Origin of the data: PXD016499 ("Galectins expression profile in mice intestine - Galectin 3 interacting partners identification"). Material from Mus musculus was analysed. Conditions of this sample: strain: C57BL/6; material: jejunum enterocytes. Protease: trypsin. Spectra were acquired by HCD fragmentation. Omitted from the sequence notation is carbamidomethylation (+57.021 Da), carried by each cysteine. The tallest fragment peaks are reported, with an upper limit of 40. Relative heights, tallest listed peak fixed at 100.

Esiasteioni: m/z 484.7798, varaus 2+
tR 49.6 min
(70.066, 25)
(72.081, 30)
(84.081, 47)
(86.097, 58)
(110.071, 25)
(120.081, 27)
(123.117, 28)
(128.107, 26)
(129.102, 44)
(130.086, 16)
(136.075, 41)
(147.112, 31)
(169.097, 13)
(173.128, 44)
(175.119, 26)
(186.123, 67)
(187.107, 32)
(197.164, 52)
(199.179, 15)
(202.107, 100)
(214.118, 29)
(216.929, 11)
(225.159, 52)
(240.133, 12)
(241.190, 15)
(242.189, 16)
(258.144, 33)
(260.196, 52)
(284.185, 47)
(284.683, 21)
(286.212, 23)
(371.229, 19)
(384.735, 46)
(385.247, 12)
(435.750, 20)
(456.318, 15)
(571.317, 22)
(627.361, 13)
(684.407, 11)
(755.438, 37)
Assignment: NVALGEPLR
P(correct): 0.99
Modifications: none
Chemical formula: C42H73N13O13
Theoretical neutral mass: 967.5451 Da
Error: -0.0 ppm
Explained intensity: 24%
Bonds covered: 4 of 8
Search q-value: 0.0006
Protein match: Importin-4 (Ipo4, Q8VI75)
Residues: 256-264
Order not shown by the fragments: N1-V2, G5-L8
Peak identities: 175.119 -> y1, 571.317 -> y5, 684.407 -> y6, 755.438 -> y7, 214.118 -> b2, 186.123 -> a2, 70.066 -> imm(P), 72.081 -> imm(V), 86.097 -> imm(L/I)